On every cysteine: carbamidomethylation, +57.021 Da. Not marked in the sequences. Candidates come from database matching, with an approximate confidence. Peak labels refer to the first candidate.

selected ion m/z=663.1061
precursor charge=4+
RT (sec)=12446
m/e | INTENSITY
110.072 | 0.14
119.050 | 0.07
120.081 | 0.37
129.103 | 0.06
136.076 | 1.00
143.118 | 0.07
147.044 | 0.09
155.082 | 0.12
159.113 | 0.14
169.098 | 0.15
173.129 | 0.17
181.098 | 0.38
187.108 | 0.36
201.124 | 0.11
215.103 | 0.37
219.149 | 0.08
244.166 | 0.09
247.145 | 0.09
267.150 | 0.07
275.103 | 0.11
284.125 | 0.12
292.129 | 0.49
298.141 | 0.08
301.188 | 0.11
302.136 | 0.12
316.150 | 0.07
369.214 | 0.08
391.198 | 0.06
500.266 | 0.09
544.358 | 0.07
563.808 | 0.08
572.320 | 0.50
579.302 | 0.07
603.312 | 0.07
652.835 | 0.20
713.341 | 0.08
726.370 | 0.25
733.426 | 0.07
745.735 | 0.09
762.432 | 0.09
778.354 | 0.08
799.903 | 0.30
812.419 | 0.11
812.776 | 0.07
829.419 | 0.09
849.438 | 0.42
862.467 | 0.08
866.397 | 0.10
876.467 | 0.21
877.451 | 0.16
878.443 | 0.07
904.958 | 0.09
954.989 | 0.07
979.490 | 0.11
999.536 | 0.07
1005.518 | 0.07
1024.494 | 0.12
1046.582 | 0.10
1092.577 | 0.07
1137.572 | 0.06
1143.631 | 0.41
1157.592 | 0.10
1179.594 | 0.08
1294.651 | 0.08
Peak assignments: {"110.072": "imm. H", "129.103": "y1-H2O", "187.108": "a2", "215.103": "b2", "284.125": "b3-H2O", "298.141": "DSI-H2O internal", "302.136": "b3", "316.150": "DSI internal", "544.358": "y4", "563.808": "y10-NH3++", "572.320": "y10++", "745.735": "y20+++", "762.432": "y6", "829.419": "y15++", "876.467": "y7", "877.451": "y16-NH3++", "979.490": "b19-NH3++", "1046.582": "y9", "1143.631": "y10"}
Candidate: VDSILLTHIGDDNLPGINSMLQRK 90%
Modified residues: none
Error: -0.1 ppm
Explained intensity: 33%
Bond coverage: 9 of 23
Protein: Microtubule-associated protein 1B (MAP1B, P46821)
Protein positions: 304-327
Taxon: Homo sapiens
Precursor neutral mass: 2648.395 Da

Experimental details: Material from Homo sapiens was analysed. Sample details: material: cells; extract: HLA class I bound peptides (immunoprecipitation); fraction: SCX fraction 3. Fragmentation was carried out by HCD.